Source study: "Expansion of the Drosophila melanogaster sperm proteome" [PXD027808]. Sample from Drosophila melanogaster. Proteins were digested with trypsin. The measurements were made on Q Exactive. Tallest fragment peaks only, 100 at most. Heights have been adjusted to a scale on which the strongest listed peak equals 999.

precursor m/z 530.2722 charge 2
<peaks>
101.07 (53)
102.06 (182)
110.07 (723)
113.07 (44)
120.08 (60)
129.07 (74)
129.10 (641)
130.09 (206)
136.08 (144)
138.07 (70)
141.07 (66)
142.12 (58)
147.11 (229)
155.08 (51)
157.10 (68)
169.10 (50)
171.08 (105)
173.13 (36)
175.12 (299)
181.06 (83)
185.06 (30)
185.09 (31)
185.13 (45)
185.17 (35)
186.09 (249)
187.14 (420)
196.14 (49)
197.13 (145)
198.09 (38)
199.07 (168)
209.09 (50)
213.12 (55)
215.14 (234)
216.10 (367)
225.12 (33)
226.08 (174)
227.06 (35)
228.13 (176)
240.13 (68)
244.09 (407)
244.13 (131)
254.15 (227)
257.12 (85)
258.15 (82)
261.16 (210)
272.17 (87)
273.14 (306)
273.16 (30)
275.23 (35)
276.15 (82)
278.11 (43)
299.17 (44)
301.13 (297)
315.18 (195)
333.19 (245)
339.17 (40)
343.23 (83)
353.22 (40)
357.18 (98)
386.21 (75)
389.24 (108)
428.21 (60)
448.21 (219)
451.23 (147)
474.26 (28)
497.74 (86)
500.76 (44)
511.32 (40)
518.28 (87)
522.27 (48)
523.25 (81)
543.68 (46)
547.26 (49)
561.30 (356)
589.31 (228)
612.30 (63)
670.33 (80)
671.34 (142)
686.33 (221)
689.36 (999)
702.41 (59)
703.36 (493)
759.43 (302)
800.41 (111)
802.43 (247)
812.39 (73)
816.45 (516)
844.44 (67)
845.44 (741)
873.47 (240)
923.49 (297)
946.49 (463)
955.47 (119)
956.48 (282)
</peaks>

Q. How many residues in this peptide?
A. Residue count: 9.

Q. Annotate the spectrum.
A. 129.10 -> y1-H2O, 816.45 -> y7, 703.36 -> y6, 244.09 -> b2, 216.10 -> a2, 147.11 -> y1, 589.31 -> y5, 686.33 -> y6-NH3, 130.09 -> y1-NH3, 102.06 -> imm. E, 226.08 -> b2-H2O, 389.24 -> y3, 357.18 -> b3, 518.28 -> y4, 276.15 -> y2, 258.15 -> y2-H2O, 428.21 -> int(ELNA), 299.17 -> int(LNA), 339.17 -> b3-H2O, 227.06 -> b2-NH3

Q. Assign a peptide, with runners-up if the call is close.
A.
- NELNAELEK: 0.90
Apparently also in the isolation window: ITGVQIDSAR/2 at m/z 530.29, with 175.12 -> y1, 215.14 -> b2, 333.19 -> y3, 448.21 -> y4, 561.30 -> y5, 689.36 -> y6, 845.44 -> y8, 946.49 -> y9